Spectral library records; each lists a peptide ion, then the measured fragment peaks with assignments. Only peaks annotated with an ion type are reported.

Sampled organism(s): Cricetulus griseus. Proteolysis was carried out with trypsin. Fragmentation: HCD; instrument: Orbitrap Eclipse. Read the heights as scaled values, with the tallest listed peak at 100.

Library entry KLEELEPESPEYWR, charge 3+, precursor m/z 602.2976
- 175.119 18 [y1]
- 314.135 19 [internal-PES]
- 375.683 65 [y5++]
- 419.199 13 [y6++]
- 500.275 11 [b4]
- 523.242 15 [y8-H2O++]
- 524.263 29 [y3]
- 532.247 27 [y8++]
- 613.357 26 [b5]
- 653.306 29 [y4]
- 714.402 14 [a6]
- 724.389 13 [b6-H2O]
- 742.400 79 [b6]
- 750.358 100 [y5]
- 837.391 67 [y6]
- 948.423 9 [y7-H2O]
- 966.433 17 [y7]
- 968.495 21 [b8]
- 1055.528 12 [b9]
- 1063.486 23 [y8]
Confidence in the match: secure, 99%

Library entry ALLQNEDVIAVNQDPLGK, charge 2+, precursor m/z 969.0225
- 157.133 13 [a2]
- 185.128 35 [b2]
- 204.134 19 [y2]
- 242.150 26 [internal-LQ]
- 243.109 11 [internal-QN]
- 244.093 8 [internal-NE]
- 298.213 19 [b3]
- 358.137 8 [internal-NQD]
- 396.261 8 [y4-H2O]
- 414.272 100 [y4]
- 426.272 7 [b4]
- 487.179 8 [internal-QNED]
- 523.290 10 [b5-NH3]
- 529.299 21 [y5]
- 640.333 7 [y6-NH3]
- 652.332 15 [b6-NH3]
- 657.359 11 [y6]
- 754.373 9 [y7-NH3]
- 771.401 68 [y7]
- 784.387 7 [b7]
- 866.430 10 [b8-NH3]
- 870.470 34 [y8]
- 883.452 12 [b8]
- 941.507 100 [y9]
- 1054.591 70 [y10]
- 1153.659 19 [y11]
- 1268.686 36 [y12]
- 1397.727 17 [y13]
- 1511.772 36 [y14]
Confidence in the match: secure, 99%

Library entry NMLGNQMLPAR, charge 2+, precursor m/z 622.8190
- 175.119 10 [y1]
- 218.096 38 [a2]
- 246.091 39 [b2]
- 326.183 4 [y3-NH3]
- 342.149 4 [b3-NH3]
- 343.210 56 [y3]
- 359.176 24 [b3]
- 456.294 18 [y4]
- 500.272 6 [y9++]
- 587.335 21 [y5]
- 641.273 5 [b6-NH3]
- 715.393 14 [y6]
- 829.437 17 [y7]
- 869.432 7 [y8-NH3]
- 886.459 100 [y8]
- 982.517 4 [y9-NH3]
- 999.541 64 [y9]
Confidence in the match: secure, 99%

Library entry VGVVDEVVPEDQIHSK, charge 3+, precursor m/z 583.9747
- 157.098 6 [b2]
- 171.150 4 [internal-VV-CO]
- 199.108 2 [internal-PE-CO]
- 199.145 2 [internal-VV]
- 201.124 2 [internal-EV-CO]
- 215.103 3 [internal-VD]
- 227.103 3 [internal-PE]
- 229.119 3 [internal-EV]
- 234.145 4 [y2]
- 245.078 9 [internal-DE]
- 256.166 13 [b3]
- 327.240 4 [a4]
- 342.131 2 [internal-PED]
- 344.146 25 [internal-VDE]
- 353.193 1 [y3-H2O]
- 355.235 3 [b4]
- 371.204 8 [y3]
- 443.215 18 [internal-VVDE]
- 452.252 3 [b5-H2O]
- 468.234 4 [y8-H2O++]
- 470.189 3 [internal-PEDQ]
- 470.262 2 [b5]
- 477.239 42 [y8++]
- 484.286 3 [y4]
- 526.774 5 [y9++]
- 571.311 4 [a6]
- 581.295 5 [b6-H2O]
- 599.305 21 [b6]
- 612.348 4 [y5]
- 670.378 4 [a7]
- 680.362 2 [b7-H2O]
- 698.372 15 [b7]
- 720.333 6 [internal-PEDQIH]
- 727.375 9 [y6]
- 747.877 2 [y13++]
- 797.437 2 [b8]
- 825.922 2 [y15++]
- 856.418 7 [y7]
- 935.460 5 [y8-H2O]
- 953.470 100 [y8]
- 1052.539 13 [y9]
- 1151.607 3 [y10]
- 1395.676 1 [y12]
Confidence in the match: secure, 99%